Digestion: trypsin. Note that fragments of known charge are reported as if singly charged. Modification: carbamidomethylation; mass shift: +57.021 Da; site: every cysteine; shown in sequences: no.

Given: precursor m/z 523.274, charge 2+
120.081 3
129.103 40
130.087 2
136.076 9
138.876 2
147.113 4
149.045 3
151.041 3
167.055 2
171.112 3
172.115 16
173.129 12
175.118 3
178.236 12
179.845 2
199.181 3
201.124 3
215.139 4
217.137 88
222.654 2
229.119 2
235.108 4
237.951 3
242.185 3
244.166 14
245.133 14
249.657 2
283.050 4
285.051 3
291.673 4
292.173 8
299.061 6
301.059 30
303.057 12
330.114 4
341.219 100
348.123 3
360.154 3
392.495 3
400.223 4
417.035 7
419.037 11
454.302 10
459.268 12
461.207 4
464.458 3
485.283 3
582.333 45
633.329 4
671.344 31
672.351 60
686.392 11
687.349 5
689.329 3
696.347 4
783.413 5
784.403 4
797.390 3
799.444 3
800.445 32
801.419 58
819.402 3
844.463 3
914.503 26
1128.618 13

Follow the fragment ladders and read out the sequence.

Precursor m/z = 523.274, charge = 2+, neutral mass = 1044.533 Da.

Stepping through the y ions from the C-terminus, beginning from water plus a proton (19.018):
y1 147.113: +128.095 = K
y2 244.166: +97.053 = P
y3 341.219: +97.053 = P
y4 454.302: +113.083 = L/I
y6 686.392: +232.090 = tentatively M + T, order unknown
y7 801.419: +115.027 = D
y8 914.503: +113.084 = L/I
End of the y ladder to MH+: 131.04 = M

b-ion ladder, read starting at the N-terminus, from a single proton (1.007):
b2 245.133: +244.126 = tentatively F + P, or L/I + M, order unknown
b4 461.207: +216.074 = tentatively D + T, or E + S, order unknown

Joining the ladders at b 461.207 and y 686.392: 101.05 = T
Joining the ladders at b 461.207 and y 454.302: 131.04 = M

It matches MLDTMLPPK, which is 1044.535 Da by calculation. Note that the steps do not separate L from I.

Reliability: 99%
Fragment annotation: 129.10 (y1-H2O), 130.09 (y1-NH3), 147.11 (y1), 201.12 (LD-CO internal), 217.14 (a2), 229.12 (LD internal), 244.17 (y2), 245.13 (b2), 330.11 (DTM-H2O internal), 341.22 (y3), 348.12 (DTM internal), 454.30 (y4), 461.21 (b4), 686.39 (y6), 783.41 (y7-H2O), 801.42 (y7), 914.50 (y8)